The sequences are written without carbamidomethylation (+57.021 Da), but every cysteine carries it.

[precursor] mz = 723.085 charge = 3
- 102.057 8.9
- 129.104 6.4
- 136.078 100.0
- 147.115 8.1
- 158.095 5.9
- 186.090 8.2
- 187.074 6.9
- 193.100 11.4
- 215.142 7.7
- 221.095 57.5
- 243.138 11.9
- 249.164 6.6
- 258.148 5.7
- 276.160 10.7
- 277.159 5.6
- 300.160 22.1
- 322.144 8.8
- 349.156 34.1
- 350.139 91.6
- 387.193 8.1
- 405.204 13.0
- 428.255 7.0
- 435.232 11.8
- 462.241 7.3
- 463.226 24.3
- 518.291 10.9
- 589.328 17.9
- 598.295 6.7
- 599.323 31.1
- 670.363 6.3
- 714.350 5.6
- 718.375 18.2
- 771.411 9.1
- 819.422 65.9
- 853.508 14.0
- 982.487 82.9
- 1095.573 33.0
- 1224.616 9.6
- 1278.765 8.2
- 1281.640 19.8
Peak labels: 147.115 (y1) | 599.323 (y7) | 670.363 (y8) | 771.411 (y9) | 1278.765 (y14) | 853.508 (y18 2+) | 186.090 (b2) | 349.156 (b3) | 462.241 (b4) | 129.104 (y1-H2O) | 158.095 (a2) | 300.160 (int PTT) | 428.255 (int PTTK) | 136.078 (Y immonium)
Top candidate: NAYIPTTKPIVVVTAPGPGSGK [90%]
Modifications: none
Elemental formula: C99H163N25O29
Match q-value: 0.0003
Species: Brochothrix thermosphacta
Precursor neutral mass: 2166.233 Da
Stretches of unproven order: N1-A2, P5-K8, P9-V13, P16-G21
Apparently also in the isolation window: YGELYTEALEEK (2+, m/z 722.86): 221.095 (b2) | 276.160 (y2) | 350.139 (b3) | 405.204 (y3) | 463.226 (b4) | 518.291 (y4) | 589.328 (y5) | 718.375 (y6) | 819.422 (y7) | 982.487 (y8) | 1095.573 (y9) | 1224.616 (y10) | 1281.640 (y11)

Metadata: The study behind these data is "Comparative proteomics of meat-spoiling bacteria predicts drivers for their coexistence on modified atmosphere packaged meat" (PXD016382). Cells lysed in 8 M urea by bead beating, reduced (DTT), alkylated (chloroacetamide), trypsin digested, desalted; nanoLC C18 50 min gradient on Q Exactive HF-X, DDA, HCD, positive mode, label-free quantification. Sample conditions: material: bacterial cells; medium: meat simulation medium; time: exponential growth phase. Enzyme: trypsin. Instrument and fragmentation method: Q Exactive HF-X, HCD.